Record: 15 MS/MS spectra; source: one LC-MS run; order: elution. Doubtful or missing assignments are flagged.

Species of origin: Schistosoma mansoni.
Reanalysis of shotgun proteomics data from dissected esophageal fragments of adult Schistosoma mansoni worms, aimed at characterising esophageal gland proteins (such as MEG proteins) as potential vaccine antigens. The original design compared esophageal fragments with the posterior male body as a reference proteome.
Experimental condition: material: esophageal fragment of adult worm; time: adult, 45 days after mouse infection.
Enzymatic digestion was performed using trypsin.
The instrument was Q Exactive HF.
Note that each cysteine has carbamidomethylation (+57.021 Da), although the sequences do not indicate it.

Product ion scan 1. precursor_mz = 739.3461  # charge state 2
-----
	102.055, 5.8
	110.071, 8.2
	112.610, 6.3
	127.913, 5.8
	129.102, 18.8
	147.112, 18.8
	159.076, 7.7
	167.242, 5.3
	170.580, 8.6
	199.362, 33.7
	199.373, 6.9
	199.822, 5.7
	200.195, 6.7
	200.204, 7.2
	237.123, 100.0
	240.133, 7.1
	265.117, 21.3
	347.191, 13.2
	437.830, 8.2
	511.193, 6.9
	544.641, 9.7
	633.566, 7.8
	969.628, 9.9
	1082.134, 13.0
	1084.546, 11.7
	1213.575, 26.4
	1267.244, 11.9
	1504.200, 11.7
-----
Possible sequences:
1. TYESLDREHAEK | 0.75
2. something unlisted | 0.25
Fragment matches: 102.06 is imm(E), 110.07 is imm(H), 129.10 is y1-H2O, 147.11 is y1, 237.12 is a2, 265.12 is b2, 347.19 is y3, 1213.58 is y10

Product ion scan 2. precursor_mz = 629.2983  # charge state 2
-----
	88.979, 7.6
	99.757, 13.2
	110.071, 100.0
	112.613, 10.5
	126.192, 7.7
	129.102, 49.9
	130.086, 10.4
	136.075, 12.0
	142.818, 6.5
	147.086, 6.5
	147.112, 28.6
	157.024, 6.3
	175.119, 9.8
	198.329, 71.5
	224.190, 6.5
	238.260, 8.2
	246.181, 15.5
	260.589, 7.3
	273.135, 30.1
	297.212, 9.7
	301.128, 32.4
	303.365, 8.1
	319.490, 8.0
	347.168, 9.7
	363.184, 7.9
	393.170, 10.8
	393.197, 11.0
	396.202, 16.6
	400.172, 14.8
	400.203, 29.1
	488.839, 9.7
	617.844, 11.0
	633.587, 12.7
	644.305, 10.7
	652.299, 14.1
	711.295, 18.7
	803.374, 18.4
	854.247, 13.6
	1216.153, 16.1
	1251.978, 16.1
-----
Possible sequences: no confident match

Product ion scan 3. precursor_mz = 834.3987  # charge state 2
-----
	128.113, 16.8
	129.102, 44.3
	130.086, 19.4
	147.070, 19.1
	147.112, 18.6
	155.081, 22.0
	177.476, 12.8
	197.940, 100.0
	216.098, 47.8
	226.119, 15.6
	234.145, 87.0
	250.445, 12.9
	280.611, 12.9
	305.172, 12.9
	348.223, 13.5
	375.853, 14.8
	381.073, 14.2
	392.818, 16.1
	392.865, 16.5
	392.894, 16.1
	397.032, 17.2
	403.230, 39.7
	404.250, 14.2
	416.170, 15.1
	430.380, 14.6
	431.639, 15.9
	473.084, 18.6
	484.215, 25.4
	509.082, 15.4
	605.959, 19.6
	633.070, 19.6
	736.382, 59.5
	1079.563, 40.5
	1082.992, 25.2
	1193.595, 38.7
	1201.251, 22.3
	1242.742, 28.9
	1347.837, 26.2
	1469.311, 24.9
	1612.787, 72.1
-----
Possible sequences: no reliable match

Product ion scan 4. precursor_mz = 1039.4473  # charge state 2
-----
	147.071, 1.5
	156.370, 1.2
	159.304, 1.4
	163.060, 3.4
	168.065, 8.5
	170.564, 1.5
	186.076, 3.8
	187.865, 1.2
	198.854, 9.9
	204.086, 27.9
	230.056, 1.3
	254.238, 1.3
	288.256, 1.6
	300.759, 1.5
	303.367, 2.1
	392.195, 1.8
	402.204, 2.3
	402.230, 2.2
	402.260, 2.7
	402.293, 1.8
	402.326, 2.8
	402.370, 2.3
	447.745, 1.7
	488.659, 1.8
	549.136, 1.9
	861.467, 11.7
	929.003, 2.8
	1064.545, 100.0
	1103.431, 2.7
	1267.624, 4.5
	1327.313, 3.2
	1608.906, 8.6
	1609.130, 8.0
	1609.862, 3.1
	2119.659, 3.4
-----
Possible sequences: unknown

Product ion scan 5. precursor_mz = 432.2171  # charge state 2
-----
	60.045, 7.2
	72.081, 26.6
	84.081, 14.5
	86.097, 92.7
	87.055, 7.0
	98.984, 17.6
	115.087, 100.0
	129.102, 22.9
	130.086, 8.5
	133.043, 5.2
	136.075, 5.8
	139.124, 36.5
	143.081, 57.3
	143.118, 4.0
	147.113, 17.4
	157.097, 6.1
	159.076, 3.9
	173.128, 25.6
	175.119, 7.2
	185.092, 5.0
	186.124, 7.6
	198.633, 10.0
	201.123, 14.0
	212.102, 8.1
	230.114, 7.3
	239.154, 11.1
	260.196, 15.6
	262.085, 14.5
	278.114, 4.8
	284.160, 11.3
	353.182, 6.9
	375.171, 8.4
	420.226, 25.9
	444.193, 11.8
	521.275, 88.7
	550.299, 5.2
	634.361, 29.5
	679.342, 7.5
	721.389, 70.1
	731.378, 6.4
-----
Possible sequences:
1. SPEEFVR | 0.40
2. something unlisted | 0.60
Fragment matches: 60.05 is a1, 72.08 is imm(V), 157.10 is a2, 175.12 is y1, 185.09 is b2, 550.30 is y4, 679.34 is y5
Probable second peptide in the scan: AASLTCLK (2+, m/z 432.24): 143.08 is b2, 147.11 is y1, 230.11 is b3, 260.20 is y2, 420.23 is y3, 521.28 is y4, 634.36 is y5, 721.39 is y6

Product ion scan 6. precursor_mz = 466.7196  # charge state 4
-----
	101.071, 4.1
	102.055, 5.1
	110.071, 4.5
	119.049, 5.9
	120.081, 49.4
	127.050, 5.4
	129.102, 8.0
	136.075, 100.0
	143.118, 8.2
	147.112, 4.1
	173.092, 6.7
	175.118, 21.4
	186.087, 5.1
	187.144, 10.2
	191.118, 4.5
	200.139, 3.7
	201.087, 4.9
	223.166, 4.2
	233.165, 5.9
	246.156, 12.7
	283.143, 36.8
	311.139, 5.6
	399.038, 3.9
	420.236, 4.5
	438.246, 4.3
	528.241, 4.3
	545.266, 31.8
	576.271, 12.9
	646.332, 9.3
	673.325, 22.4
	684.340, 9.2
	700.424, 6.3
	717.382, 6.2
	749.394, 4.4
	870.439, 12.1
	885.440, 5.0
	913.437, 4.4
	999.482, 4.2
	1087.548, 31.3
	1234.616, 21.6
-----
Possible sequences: unassigned

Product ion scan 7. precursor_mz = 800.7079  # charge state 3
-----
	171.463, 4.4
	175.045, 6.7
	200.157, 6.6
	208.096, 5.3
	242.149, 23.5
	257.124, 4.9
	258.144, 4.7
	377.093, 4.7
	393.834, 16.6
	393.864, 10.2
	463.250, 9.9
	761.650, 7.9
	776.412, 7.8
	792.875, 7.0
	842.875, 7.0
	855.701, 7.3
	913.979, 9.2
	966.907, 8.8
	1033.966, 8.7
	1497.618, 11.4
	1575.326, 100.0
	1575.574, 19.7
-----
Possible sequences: no confident match

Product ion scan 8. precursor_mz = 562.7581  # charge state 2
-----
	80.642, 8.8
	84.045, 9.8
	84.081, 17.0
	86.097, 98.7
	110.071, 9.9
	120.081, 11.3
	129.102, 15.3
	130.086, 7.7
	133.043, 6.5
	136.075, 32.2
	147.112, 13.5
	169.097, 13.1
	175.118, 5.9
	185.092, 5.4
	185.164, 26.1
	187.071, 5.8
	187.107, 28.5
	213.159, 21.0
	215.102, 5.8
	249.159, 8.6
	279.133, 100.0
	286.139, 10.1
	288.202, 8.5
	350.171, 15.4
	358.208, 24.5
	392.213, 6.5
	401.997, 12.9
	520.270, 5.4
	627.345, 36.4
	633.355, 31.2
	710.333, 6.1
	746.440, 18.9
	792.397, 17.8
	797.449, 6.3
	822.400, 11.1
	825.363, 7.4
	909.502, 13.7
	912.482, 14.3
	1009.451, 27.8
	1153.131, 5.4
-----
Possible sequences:
1. GELDAFSEEK | 0.85
2. something unlisted | 0.15
PTMs: none | Elemental formula: C48H73N11O20 | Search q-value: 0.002 | Order taken from the database: G1-E2, A5-E9
Fragment matches: 84.05 is imm(E-H2O), 84.08 is imm(K-NH3), 86.10 is imm(L/I), 120.08 is imm(F), 129.10 is y1-H2O, 130.09 is y1-NH3, 147.11 is y1, 187.07 is b2, 710.33 is y6, 825.36 is y7

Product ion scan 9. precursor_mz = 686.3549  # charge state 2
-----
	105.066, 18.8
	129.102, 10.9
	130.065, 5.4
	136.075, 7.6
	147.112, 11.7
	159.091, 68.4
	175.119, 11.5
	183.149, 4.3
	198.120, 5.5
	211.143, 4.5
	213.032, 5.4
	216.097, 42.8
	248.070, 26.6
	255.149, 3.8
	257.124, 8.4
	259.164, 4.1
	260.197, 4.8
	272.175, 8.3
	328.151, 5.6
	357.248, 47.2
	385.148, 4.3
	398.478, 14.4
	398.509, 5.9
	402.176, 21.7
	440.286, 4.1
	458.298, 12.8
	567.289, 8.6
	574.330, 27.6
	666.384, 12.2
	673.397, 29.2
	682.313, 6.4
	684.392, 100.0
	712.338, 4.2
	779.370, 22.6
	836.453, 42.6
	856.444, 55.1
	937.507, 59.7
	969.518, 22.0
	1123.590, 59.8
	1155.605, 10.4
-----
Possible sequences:
1. TNWLGDPETPLK at M+1 | 0.90
PTMs: none | Elemental formula: C62H95N15O20 | Order taken from the database: T1-N2, G5-D6, P7-E8
Fragment matches: 129.10 is y1-H2O, 147.11 is y1, 159.09 is imm(W), 183.15 is internal-PL-CO, 211.14 is internal-PL, 216.10 is b2, 260.20 is y2, 328.15 is internal-PET, 357.25 is y3, 385.15 is b3-NH3, 402.18 is b3, 440.29 is y4-H2O, 458.30 is y4, 666.38 is y6-H2O, 684.39 is y6, 856.44 is y8, 969.52 is y9, 1155.61 is y10
Probable second peptide in the scan: SCWTYVSQLAR (2+, m/z 685.83): 175.12 is y1, 248.07 is b2, 574.33 is y5, 673.40 is y6, 937.51 is y8, 1123.59 is y9

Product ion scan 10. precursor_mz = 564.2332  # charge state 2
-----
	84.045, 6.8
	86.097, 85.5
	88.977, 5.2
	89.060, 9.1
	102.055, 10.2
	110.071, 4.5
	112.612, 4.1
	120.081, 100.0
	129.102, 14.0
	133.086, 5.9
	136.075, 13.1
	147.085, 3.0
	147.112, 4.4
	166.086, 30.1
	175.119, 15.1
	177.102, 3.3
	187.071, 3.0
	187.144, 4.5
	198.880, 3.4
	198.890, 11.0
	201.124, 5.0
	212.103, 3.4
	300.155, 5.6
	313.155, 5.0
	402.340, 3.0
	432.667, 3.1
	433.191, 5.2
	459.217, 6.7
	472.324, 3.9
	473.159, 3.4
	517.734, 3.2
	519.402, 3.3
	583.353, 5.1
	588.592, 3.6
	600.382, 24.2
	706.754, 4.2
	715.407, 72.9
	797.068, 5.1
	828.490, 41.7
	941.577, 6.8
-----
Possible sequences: not identified
Some peaks fit a peptide that may have been co-isolated: ADLLDQALLR (2+, m/z 564.32): 175.12 is y1, 187.07 is b2, 300.16 is b3, 472.32 is y4, 600.38 is y5, 715.41 is y6, 828.49 is y7, 941.58 is y8

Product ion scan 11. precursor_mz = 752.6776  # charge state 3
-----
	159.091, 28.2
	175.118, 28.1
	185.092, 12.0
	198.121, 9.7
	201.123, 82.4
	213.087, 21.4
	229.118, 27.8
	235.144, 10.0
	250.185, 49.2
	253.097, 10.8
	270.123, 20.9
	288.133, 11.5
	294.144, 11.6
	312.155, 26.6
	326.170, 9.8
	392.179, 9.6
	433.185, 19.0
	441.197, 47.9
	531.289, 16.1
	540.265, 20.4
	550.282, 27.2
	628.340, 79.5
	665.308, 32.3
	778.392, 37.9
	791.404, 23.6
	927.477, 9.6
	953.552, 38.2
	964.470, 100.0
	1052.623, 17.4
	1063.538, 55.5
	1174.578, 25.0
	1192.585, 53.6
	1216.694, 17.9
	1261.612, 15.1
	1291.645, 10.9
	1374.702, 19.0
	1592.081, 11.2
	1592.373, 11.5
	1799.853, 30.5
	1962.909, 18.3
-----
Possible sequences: unknown
Some peaks fit a peptide that may have been co-isolated: DPVEVWLDSGSTAK (2+, m/z 752.37): 213.09 is b2, 312.16 is b3, 441.20 is b4, 540.27 is b5, 550.28 is y6, 665.31 is y7, 778.39 is y8, 964.47 is y9, 1063.54 is y10, 1192.59 is y11, 1291.65 is y12

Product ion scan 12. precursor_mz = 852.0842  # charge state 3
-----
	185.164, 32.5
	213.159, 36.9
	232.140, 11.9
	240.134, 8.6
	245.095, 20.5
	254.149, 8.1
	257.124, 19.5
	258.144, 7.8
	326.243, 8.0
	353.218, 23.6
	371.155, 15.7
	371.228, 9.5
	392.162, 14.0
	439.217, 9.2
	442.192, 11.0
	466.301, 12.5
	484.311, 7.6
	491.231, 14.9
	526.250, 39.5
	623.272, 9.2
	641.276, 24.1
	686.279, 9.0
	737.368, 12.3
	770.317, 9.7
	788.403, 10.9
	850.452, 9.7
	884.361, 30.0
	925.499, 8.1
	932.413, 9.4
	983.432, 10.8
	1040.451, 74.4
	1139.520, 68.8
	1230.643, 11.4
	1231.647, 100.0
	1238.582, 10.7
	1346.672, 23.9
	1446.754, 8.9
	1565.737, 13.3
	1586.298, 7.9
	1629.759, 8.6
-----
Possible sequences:
1. VIISAPSADAPM[Oxidation]FVVGVNENSYEK at M+1 | 0.85
2. something unlisted | 0.15
PTMs: oxidation on M12 | Elemental formula: C113H177N27O38S | Order taken from the database: V1-I2, S4-A5, P6-A10, P11-V17, N18-N20, Y22-K24
Fragment matches: 185.16 is a2, 213.16 is b2, 258.14 is y2-H2O, 326.24 is b3, 371.16 is internal-PSAD, 392.16 is internal-PM[Oxidation]F, 439.22 is y3, 442.19 is y7^2, 466.30 is b5-H2O, 484.31 is b5, 491.23 is internal-PM[Oxidation]FV, 526.25 is y4, 623.27 is y5-NH3, 925.50 is b10

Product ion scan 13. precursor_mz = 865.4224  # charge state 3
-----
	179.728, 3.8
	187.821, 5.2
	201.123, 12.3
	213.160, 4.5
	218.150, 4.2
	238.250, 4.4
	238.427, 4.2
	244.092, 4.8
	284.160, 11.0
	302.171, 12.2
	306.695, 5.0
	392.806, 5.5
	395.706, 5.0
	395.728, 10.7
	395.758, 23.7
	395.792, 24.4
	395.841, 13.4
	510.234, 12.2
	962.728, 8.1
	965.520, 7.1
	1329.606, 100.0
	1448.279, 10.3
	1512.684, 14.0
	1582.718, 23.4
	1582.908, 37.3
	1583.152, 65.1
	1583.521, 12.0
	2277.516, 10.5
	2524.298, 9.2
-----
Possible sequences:
1. VTTVCAPNNFLMKNVNQTPTCGK | 0.50
2. something unlisted | 0.50
Fragment matches: 201.12 is b2, 284.16 is b3-H2O, 302.17 is b3

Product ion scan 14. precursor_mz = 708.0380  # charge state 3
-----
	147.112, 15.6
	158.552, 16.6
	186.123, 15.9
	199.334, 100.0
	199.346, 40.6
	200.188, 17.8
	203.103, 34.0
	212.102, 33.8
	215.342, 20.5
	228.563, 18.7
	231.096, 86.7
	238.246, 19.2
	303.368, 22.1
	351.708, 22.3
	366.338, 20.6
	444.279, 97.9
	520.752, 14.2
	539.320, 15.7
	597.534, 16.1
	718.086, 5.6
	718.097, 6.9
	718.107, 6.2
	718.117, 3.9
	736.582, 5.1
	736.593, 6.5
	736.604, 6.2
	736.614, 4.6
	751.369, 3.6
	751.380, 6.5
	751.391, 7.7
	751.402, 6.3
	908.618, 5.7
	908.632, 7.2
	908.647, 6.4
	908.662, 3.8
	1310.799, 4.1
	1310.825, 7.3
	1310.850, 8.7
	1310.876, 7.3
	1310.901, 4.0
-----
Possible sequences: unidentified

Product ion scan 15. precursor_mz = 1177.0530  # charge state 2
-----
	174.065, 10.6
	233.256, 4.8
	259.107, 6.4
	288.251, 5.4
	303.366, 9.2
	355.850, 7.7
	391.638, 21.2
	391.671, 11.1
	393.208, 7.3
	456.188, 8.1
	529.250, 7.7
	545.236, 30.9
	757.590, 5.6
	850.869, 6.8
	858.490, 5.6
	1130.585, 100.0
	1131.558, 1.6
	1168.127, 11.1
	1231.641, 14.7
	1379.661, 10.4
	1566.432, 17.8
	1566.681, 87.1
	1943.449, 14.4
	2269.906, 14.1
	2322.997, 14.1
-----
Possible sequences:
1. [Gln->pyro-Glu]-QFSQAYDADLTPIQFVNQER | 0.60
2. something unlisted | 0.40
Fragment matches: 259.11 is b2, 456.19 is b4-H2O, 545.24 is b5, 1130.59 is y9, 1231.64 is y10